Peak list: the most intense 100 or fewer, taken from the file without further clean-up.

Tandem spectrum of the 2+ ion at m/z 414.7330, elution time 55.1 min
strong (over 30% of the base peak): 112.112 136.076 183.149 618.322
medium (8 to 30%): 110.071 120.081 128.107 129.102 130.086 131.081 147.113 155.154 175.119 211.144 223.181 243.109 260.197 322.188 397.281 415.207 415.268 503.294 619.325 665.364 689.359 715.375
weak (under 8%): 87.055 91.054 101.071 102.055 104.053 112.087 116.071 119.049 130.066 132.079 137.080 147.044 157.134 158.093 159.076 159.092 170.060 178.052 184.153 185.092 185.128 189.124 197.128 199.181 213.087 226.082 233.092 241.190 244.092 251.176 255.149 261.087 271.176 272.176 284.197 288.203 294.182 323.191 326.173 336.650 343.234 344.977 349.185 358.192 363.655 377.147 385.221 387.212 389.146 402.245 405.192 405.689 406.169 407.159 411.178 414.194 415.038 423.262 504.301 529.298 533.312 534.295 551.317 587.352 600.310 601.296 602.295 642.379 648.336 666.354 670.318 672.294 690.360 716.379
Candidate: [+26.0157]-IADTNLR
Certainty: medium, 70%
Alternatives: none found
Fragment ions:
87.06  immonium N
112.09  immonium R-NH3
112.11  a1
158.09  y1-NH3
175.12  y1
183.15  a2
184.15  a2 M+1
211.14  b2
271.18  y2-NH3
288.20  y2
326.17  b3
385.22  y3-NH3
402.25  y3
503.29  y4
504.30  y4 M+1
600.31  y5-H2O
601.30  y5-NH3
618.32  y5
619.33  y5 M+1
689.36  y6
690.36  y6 M+1

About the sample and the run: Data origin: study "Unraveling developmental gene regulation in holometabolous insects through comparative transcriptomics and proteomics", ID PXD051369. The specimen is from Bombyx mori. Recorded for this sample: material: whole animal; time: egg, freshly laid (white); stage: egg. The digesting enzyme was trypsin. Measured on Orbitrap Exploris 480 (HCD).